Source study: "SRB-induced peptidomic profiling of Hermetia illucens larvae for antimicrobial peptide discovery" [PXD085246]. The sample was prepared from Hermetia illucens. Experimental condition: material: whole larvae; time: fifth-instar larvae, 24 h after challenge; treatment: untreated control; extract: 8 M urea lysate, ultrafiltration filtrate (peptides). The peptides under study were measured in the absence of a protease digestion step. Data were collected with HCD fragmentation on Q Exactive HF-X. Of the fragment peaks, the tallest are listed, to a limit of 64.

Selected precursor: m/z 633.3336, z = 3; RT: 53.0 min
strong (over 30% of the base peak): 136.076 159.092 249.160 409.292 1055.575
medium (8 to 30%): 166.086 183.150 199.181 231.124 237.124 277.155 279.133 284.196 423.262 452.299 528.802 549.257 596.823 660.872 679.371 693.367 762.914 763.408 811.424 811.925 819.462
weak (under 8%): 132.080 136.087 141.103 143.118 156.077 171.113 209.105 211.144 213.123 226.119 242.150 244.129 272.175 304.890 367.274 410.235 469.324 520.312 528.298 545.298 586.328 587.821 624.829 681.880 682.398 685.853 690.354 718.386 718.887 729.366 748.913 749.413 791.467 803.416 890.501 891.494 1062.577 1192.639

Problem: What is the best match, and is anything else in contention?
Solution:
- YLWDKHPIRPFAHAF | 99%

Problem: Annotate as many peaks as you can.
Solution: imm Y at 136.076 | imm W at 159.092 | y1 at 166.086 | internal PI-CO at 183.150 | internal AH at 209.105 | internal PI at 211.144 | y2 at 237.124 | internal DK at 244.129 | a2 at 249.160 | b2 at 277.155 | y9++ at 528.298 | y10++ at 596.823 | y11++ at 660.872 | y12++ at 718.386 | y12++ isotope at 718.887 | b12++ at 762.914 | y13++ at 811.424 | y13++ isotope at 811.925 | y9 at 1055.575 | y10 at 1192.639

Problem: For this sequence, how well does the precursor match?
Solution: Using the theoretical m/z of 633.3335, one obtains an error of +0.1 ppm.